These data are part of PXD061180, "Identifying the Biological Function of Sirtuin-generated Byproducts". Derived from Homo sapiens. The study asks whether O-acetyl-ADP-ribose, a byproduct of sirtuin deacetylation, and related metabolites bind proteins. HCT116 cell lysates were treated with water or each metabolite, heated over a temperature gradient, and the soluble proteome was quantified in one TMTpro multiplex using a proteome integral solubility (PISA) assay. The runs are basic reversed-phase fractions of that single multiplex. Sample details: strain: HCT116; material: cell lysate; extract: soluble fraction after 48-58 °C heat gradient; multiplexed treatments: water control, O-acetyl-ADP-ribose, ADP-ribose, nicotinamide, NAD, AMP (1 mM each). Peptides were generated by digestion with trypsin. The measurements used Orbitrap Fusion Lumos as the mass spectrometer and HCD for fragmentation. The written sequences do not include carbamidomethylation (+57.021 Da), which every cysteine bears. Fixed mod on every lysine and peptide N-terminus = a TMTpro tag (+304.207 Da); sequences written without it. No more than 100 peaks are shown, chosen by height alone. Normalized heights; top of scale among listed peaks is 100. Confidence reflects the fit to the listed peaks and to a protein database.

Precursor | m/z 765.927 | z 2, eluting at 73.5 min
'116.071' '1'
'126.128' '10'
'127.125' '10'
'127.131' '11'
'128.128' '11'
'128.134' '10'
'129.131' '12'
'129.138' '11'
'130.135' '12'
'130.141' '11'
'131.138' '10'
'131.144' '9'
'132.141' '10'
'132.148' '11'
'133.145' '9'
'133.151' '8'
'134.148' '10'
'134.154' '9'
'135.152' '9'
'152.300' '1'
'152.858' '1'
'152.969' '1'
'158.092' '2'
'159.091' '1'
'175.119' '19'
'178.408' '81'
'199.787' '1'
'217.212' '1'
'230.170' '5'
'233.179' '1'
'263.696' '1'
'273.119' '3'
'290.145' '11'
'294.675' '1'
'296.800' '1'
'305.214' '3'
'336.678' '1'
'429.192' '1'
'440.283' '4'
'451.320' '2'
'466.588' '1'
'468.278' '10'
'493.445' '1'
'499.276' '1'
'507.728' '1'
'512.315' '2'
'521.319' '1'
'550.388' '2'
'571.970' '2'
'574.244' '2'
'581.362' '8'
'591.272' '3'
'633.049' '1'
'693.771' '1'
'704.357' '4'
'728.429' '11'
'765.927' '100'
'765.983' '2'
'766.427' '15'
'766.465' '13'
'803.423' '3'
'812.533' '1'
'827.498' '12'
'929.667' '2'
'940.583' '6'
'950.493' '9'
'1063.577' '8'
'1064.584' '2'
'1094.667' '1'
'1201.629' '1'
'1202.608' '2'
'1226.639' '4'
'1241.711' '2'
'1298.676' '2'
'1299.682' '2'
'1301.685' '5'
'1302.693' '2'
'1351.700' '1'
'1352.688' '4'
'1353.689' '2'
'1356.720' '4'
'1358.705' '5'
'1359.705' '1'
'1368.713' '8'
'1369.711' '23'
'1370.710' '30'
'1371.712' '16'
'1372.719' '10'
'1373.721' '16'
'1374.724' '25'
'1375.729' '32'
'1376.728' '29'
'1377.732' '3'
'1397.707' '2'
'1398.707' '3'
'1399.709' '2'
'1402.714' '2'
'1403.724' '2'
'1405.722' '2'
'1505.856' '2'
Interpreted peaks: 175.119 = y(1); 290.145 = y(2); 591.272 = y(5); 704.357 = y(6); 803.423 = y(7); 950.493 = y(8); 1063.577 = y(9); 468.278 = b(1); 581.362 = b(2); 728.429 = b(3); 827.498 = b(4); 940.583 = b(5); 1241.711 = b(8); 158.092 = y(1)-NH3; 273.119 = y(2)-NH3; 574.244 = y(5)-NH3; 440.283 = a(1); 765.927 = parent^2; 305.214 = whole tag; 126.128 = tag reporter; 127.125 = tag reporter; 127.131 = tag reporter; 128.128 = tag reporter; 128.134 = tag reporter; 129.131 = tag reporter; 129.138 = tag reporter; 130.135 = tag reporter; 130.141 = tag reporter; 131.138 = tag reporter; 131.144 = tag reporter; 132.141 = tag reporter; 132.148 = tag reporter; 133.145 = tag reporter; 133.151 = tag reporter; 134.148 = tag reporter; 134.154 = tag reporter; 135.152 = tag reporter; 766.427 = parent^2 13C; 1064.584 = y(9) 13C
Best hit: YLFVITAEDR, probability 99%
Formula: C65[13C]7H112N14[15N]2O20
Calculated mass: 1529.8414 Da
Matched intensity: 52%
Protein: Clustered mitochondria protein homolog (CLUH, O75153)
Position in protein: 238-247
Taxon: Homo sapiens
Residues the ladder does not order: T6-E8